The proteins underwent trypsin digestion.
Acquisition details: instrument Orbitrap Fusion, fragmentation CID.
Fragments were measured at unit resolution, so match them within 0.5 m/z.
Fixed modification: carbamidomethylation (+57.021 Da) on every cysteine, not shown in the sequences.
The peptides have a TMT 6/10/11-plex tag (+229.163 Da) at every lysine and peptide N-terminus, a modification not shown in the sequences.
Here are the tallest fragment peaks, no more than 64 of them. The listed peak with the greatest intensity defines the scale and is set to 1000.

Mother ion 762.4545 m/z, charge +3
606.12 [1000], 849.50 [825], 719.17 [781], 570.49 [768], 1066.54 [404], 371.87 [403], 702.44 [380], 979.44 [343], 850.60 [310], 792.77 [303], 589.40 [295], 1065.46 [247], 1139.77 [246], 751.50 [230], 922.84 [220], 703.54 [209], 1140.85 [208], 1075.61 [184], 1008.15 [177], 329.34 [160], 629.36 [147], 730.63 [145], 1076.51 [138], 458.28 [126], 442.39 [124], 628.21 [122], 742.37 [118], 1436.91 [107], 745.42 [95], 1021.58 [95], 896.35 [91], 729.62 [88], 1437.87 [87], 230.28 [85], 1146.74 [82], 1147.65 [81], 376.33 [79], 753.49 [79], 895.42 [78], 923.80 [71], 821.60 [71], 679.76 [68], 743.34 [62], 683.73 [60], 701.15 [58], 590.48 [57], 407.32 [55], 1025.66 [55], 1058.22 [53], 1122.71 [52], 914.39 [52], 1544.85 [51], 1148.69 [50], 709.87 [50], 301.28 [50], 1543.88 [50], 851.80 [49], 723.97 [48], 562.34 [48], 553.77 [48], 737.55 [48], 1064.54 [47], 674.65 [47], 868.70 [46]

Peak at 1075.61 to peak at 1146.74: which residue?
The gap is 71.13, which matches alanine (A), residue mass 71.04.

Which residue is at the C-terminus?
Arginine, symbol R.

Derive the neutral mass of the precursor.
2284.342 Da, the result of (m/z minus 1.00728) times 3.

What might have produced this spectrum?
VLFLFPEAPQGDLKPR
Estimated confidence: 99%

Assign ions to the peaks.
301.28 a1 | 329.34 b1 | 371.87 y4^2 | 442.39 b2 | 458.28 y6^2 | 570.49 y8^2 | 589.40 b3 | 590.48 b3 iso1 | 606.12 y9^2 | 629.36 y3 | 702.44 b4 | 703.54 b4 iso1 | 709.87 y11-H2O^2 | 719.17 y11^2 | 742.37 y4 | 743.34 y4 iso1 | 792.77 y12^2 | 821.60 a5 | 849.50 b5 | 850.60 b5 iso1 | 922.84 y14^2 | 979.44 y15^2 | 1025.66 y7-NH3 | 1075.61 b7 | 1076.51 b7 iso1 | 1122.71 y8-NH3 | 1139.77 y8 | 1140.85 y8 iso1 | 1146.74 b8 | 1436.91 y11 | 1437.87 y11 iso1 | 1543.88 b12 | 1544.85 b12 iso1